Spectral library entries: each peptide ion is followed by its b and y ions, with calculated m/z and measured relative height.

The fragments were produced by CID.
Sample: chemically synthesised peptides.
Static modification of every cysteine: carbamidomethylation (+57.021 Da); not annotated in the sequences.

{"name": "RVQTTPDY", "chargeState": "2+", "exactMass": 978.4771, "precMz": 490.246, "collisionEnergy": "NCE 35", "mass_to_charge": [182.081,384.235,394.161,399.709,485.283,495.209,586.331,596.256,798.410], "i": [8,6,82,3,1,1,100,4,18], "annotation": ["y1","b3","y3","b7^2","b4","y4","b5","y5","b7"]}

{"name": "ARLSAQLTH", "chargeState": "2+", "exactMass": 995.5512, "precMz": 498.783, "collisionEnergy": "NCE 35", "mass_to_charge": [156.077,228.146,257.124,314.182,341.230,370.208,370.724,421.248,428.262,463.264,569.304,627.357,656.336,740.441,769.420,841.489], "i": [48,4,23,2,2,9,4,9,4,3,2,24,3,50,8,100], "annotation": ["y1","b2","y2","b6^2","b3","y3","b7^2","b8^2","b4","y8^2","y5","b6","y6","b7","y7","b8"]}

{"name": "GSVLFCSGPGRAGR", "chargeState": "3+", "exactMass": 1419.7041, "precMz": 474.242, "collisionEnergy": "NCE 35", "mass_to_charge": [175.119,232.140,244.129,307.180,335.691,357.213,379.207,459.279,504.282,516.300,532.756,589.298,595.293,638.833,664.312,682.349,751.344,808.366], "i": [1,3,14,11,12,24,9,44,9,2,100,65,9,22,4,2,2,2], "annotation": ["y1","y2","b3","y6^2","y7^2","b4","y8^2","y4","b5","y5","y10^2","y11^2","b12^2","y12^2","b6","y13^2","b7","b8"]}

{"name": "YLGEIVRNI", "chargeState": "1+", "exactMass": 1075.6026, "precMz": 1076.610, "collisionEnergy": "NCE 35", "mass_to_charge": [334.176,402.246,463.219,501.314,576.303,614.398,675.371,743.441,800.462,831.472,913.547,945.515], "i": [3,8,24,22,13,67,12,8,13,100,10,68], "annotation": ["b3","y3","b4","y4","b5","y5","b6","y6","y7","b7","y8","b8"]}

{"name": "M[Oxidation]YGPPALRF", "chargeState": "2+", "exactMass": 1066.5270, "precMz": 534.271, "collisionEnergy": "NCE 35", "mass_to_charge": [166.086,253.658,311.106,322.187,350.711,368.127,379.221,435.271,451.731,460.753,465.180,506.309,562.233,603.361,633.270,700.414,746.354,757.436,902.455,920.499], "i": [6,1,66,13,9,51,4,9,41,5,2,11,2,14,4,100,7,94,6,5], "annotation": ["y1","y4^2","b2","y2","y6^2","b3","y7^2","y3","b8^2","y8^2","b4","y4","b5","y5","b6","y6","b7","y7","b8","y8"]}

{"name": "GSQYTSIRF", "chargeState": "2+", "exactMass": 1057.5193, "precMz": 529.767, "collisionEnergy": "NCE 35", "mass_to_charge": [166.086,273.119,322.187,435.271,436.183,447.227,457.740,501.256,522.303,537.230,623.351,624.262,737.346,786.414,893.448], "i": [15,15,62,38,46,92,69,38,54,15,100,46,31,100,69], "annotation": ["y1","b3","y2","y3","b4","b8^2","y7^2","y8^2","y4","b5","y5","b6","b7","y6","b8"]}

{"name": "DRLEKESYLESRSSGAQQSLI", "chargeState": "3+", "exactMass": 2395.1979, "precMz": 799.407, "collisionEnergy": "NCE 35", "mass_to_charge": [460.277,514.262,567.793,588.335,632.314,642.357,675.830,716.394,753.881,771.400,840.913,869.424,890.458,904.942,968.972,1033.001,1076.517,1133.591,1134.579,1263.622], "i": [3,7,3,3,13,3,7,3,23,3,23,17,7,60,100,77,47,33,20,3], "annotation": ["y4","b4","b9^2","y5","b10^2","b5","b11^2","y7","b12^2","b6","b14^2","b15^2","y9","b16^2","b17^2","b18^2","b19^2","y11","b9","b10"]}

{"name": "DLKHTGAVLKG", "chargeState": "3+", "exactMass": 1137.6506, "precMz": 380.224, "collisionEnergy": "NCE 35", "mass_to_charge": [159.113,204.134,208.647,229.118,247.640,298.164,317.218,323.200,326.674,357.213,362.193,391.730,411.727,416.287,455.777,468.269,487.324,494.272,512.319,532.317,544.345,595.320,645.393,782.452,822.447], "i": [8,12,8,25,8,21,33,100,50,17,96,12,38,33,96,58,54,17,17,12,29,8,12,8,4], "annotation": ["y3^2","y2","y4^2","b2","b4^2","b5^2","y3","y7^2","b6^2","b3","b7^2","y8^2","b8^2","y4","y9^2","b9^2","y5","b4","y10^2","b10^2","y6","b5","y7","y8","b8"]}

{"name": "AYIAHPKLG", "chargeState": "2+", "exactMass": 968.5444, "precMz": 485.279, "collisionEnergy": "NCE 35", "mass_to_charge": [189.123,235.108,276.169,311.687,317.218,327.174,348.192,368.229,391.221,414.271,419.229,447.763,449.761,551.330,556.288,622.367,653.341,735.451,781.436,898.515], "i": [19,67,13,10,12,4,41,84,14,100,27,71,33,49,67,94,2,73,43,1], "annotation": ["y2","b2","y5^2","y6^2","y3","b6^2","b3","y7^2","b7^2","y4","b4","b8^2","y8^2","y5","b5","y6","b6","y7","b7","y8"]}